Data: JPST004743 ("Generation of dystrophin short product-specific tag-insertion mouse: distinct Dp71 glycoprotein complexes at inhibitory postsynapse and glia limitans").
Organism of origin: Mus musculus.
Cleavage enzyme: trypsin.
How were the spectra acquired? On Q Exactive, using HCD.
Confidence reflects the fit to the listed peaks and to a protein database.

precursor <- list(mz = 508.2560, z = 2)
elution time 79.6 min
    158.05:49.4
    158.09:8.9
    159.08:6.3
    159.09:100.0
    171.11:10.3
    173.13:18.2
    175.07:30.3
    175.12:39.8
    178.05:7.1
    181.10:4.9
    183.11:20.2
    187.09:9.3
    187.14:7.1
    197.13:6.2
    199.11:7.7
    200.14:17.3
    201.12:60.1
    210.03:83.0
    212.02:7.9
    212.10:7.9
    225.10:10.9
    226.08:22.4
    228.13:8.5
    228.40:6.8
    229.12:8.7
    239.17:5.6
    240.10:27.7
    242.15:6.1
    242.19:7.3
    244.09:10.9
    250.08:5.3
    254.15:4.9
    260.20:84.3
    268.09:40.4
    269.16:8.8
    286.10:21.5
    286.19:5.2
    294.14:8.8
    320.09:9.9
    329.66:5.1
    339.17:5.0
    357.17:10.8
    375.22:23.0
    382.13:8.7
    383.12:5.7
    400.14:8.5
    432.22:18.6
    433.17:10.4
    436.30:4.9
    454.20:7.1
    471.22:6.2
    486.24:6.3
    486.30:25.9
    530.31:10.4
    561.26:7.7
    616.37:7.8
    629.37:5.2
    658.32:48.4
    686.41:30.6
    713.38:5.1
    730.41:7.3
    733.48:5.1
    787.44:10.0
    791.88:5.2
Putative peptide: [+27.9949]-EQNLQDIK [moderate]
Neutral mass: 1014.497 Da
Explained peaks: b1 (158.05); y2-H2O (242.19); y2 (260.20); b2-H2O (268.09); b2 (286.10); LQD internal (357.17); y3 (375.22); b3-H2O (382.13); b3-NH3 (383.12); b3 (400.14); y5 (616.37); y6-NH3 (713.38); y6 (730.41)